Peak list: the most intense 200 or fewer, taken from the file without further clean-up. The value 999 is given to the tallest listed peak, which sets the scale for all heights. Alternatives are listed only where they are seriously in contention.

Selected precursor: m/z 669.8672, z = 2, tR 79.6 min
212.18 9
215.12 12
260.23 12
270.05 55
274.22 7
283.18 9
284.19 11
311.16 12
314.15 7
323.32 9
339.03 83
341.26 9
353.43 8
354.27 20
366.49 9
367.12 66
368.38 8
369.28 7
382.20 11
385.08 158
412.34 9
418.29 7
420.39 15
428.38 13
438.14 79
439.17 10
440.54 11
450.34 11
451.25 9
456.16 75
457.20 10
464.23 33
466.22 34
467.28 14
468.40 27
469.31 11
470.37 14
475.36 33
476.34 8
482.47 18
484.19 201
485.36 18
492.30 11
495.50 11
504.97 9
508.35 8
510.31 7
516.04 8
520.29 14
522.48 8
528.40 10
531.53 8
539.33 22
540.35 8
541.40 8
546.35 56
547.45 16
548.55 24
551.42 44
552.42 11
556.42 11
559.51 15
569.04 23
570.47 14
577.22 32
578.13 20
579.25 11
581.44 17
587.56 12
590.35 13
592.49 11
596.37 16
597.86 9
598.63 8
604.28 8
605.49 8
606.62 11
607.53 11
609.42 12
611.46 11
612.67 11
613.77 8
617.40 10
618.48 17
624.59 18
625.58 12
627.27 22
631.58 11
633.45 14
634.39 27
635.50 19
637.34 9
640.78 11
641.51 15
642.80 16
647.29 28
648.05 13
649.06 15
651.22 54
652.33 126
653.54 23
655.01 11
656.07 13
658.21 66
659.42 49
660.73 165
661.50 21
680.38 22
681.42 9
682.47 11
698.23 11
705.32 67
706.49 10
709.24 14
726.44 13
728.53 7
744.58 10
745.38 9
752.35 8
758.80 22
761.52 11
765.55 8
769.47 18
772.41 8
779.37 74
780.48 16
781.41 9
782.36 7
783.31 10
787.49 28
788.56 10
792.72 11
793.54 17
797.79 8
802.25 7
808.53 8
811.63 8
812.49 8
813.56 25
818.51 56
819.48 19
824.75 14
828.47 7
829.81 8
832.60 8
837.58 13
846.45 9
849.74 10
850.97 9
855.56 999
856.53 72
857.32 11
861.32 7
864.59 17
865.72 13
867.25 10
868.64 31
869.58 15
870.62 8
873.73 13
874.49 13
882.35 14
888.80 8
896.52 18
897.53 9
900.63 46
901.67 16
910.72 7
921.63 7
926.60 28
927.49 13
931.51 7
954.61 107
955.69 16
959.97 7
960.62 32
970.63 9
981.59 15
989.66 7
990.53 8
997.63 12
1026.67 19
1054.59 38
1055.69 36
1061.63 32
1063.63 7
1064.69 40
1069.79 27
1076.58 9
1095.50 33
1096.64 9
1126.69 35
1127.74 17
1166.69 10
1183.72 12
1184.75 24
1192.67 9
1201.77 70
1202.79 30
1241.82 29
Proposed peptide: PGDDVPVIAGSALK
Estimated probability: 99%
Mods: none
Formula: C59H99N15O20
Precursor error: +0.6 ppm
Matched intensity: 44%
Bond coverage: 8 of 13
Protein match: Elongation factor Tu (tuf, A6QEK0)
Location: 164-177
Neutral mass: 1337.720 Da
Order not shown by the fragments: P6-V7, G10-K14
Annotated peaks: 270.05 [b3] | 367.12 [b4-18] | 385.08 [b4] | 456.16 [a5] | 466.22 [b5-18] | 467.28 [b5-18 M+1] | 475.36 [y5] | 476.34 [y5 M+1] | 484.19 [b5] | 485.36 [b5 M+1] | 546.35 [y6] | 547.45 [y6 M+1] | 652.33 [a7] | 660.73 [parent-18^2] | 680.38 [b7] | 681.42 [b7 M+1] | 855.56 [y9] | 856.53 [y9 M+1] | 954.61 [y10] | 955.69 [y10 M+1] | 1061.63 [b12-18] | 1184.75 [y12] | 1241.82 [y13]

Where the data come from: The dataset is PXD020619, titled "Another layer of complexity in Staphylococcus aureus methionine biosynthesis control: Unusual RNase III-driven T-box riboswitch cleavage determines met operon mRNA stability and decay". Species of origin: Staphylococcus aureus subsp. aureus str. Newman. Proteins were subjected to digestion with trypsin. Fragmentation type: CID. The fragment scans are low resolution (about ±0.5 m/z).